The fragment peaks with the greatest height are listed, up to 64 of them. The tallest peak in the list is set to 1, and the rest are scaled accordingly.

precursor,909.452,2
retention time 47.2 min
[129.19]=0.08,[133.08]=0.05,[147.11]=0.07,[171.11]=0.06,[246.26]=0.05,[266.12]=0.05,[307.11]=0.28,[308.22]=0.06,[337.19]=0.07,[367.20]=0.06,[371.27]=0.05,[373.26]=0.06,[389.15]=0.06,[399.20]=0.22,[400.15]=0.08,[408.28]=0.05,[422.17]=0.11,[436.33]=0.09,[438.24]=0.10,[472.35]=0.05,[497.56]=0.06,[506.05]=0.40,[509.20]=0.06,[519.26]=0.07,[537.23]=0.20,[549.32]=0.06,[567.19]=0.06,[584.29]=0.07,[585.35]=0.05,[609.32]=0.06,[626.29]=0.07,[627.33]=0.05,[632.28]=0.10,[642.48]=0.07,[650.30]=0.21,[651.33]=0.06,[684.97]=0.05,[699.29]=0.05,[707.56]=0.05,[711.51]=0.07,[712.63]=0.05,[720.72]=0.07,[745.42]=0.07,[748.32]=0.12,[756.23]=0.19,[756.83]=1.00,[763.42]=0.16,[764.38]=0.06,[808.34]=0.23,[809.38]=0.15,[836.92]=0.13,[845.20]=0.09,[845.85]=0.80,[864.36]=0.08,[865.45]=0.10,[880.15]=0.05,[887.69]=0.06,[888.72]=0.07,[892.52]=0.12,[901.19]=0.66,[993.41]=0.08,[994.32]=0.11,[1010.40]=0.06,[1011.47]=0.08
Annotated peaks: 147.11 is y1, 307.11 is y2, 422.17 is y3, 808.34 is y6, 994.32 is y8, 399.20 is b3, 626.29 is b5, 1010.40 is b9, 506.05 is b9++, 756.83 is b13++, 609.32 is b5-NH3, 993.41 is b9-NH3, 371.27 is a3, 129.19 is a1 or y1-H2O, 400.15 is b3 M+1, 809.38 is y6 M+1
Peptide: RLEARPTADLC(+57.02)IDC(+57.02)K (99%)
Mods: carbamidomethylation on C11 and carbamidomethylation on C14
Formula: C74H128N24O25S2
Bond coverage: 7 of 14
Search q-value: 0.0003
Precursor neutral mass: 1816.889 Da
Stretches of unproven order: R1-E3, A4-R5, P6-T7, A8-D9, L10-I12

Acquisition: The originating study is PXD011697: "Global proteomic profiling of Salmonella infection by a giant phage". The specimen is from Salmonella phage SPN3US. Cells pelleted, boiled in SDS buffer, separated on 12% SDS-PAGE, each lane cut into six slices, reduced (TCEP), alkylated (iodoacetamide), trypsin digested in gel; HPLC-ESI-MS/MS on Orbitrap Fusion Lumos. Recorded for this sample: material: cells; medium: M9CA medium with glucose. Proteins were cut into peptides with trypsin. Acquisition instrument: Orbitrap Fusion Lumos. Expect fragment mass errors of up to 0.5 m/z.